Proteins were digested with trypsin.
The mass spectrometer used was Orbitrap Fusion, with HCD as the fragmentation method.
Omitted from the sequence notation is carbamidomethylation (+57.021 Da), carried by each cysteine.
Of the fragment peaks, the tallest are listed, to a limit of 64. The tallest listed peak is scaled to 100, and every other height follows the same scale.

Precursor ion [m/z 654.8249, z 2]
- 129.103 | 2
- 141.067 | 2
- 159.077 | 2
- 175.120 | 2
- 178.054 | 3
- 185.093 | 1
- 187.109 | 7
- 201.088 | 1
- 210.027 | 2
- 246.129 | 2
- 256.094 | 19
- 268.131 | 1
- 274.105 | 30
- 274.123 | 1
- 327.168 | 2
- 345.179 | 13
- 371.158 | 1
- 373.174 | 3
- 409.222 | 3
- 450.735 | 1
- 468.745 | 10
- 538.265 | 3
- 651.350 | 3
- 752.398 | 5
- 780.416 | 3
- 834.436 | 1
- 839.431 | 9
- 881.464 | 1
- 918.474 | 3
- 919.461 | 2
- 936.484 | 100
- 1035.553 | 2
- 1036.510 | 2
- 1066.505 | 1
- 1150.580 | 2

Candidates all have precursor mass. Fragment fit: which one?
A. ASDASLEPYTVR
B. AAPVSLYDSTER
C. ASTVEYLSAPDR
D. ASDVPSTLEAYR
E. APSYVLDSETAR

D

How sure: 99%
Matched peaks: b2-H2O 141.067, b2 159.077, y1 175.120, internal PS 185.093, internal EA 201.088, b3-H2O 256.094, b3 274.105, a4 345.179, b4 373.174, y3 409.222, y8^2 468.745, y4 538.265, y5 651.350, y6 752.398, y7 839.431, y8-H2O 918.474, y8-NH3 919.461, y8 936.484, y9 1035.553, y10 1150.580